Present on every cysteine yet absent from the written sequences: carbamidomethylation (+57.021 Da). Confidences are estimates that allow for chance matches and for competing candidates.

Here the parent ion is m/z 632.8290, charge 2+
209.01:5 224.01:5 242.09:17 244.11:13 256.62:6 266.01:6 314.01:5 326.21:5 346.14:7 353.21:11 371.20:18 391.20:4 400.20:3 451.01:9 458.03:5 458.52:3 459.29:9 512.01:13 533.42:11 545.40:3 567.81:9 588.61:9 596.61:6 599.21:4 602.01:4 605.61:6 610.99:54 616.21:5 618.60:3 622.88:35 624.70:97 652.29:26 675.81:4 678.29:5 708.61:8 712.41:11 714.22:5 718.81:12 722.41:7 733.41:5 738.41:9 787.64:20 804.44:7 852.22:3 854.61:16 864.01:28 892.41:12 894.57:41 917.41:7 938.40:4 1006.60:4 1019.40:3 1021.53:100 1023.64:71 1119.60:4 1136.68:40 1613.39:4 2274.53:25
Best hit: KIEFCETLPK
Confidence: secure, 99%
Modified residues: only the fixed ones
Elemental formula: C57H93N13O17S
Monoisotopic mass: 1263.6533 Da
Precursor error: -7.8 ppm
Share of listed intensity explained: 49%
Source protein: AMP-binding enzyme (dnm_063620, A0A975BRD5)
Measured neutral mass: 1263.643 Da
Order taken from the database: F4-C5, T7-L8, P9-K10
Identified fragments:
209.01 5 ?
224.01 5 b2-H2O
242.09 17 b2
244.11 13 y2
256.62 6 ?
266.01 6 ?
314.01 5 ?
326.21 5 ?
346.14 7 ?
353.21 11 b3-H2O
371.20 18 b3
391.20 4 ?
400.20 3 ?
451.01 9 ?
458.03 5 ?
458.52 3 y4
459.29 9 ?
512.01 13 ?
533.42 11 ?
545.40 3 ?
567.81 9 ?
588.61 9 ?
596.61 6 ?
599.21 4 ?
602.01 4 ?
605.61 6 ?
610.99 54 ?
616.21 5 ?
618.60 3 ?
622.88 35 ?
624.70 97 precursor-NH3++
652.29 26 ?
675.81 4 ?
678.29 5 b5
708.61 8 ?
712.41 11 ?
714.22 5 ?
718.81 12 ?
722.41 7 ?
733.41 5 ?
738.41 9 ?
787.64 20 ?
804.44 7 ?
852.22 3 ?
854.61 16 ?
864.01 28 ?
892.41 12 ?
894.57 41 y7
917.41 7 ?
938.40 4 ?
1006.60 4 y8-NH3
1019.40 3 ?
1021.53 100 b8
1023.64 71 y8
1119.60 4 y9-NH3
1136.68 40 y9
1613.39 4 ?
2274.53 25 ?

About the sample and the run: The sample originates from Desulfonema magnum str. Montpellier. Sample details: material: cells; medium: 4-hydroxybenzoate; extract: whole-cell lysate, in-solution tryptic digest (shotgun). The proteins had been digested by trypsin. The spectra were recorded on Bruker Daltonics amaZon series. Fragment tolerance: 0.5 m/z.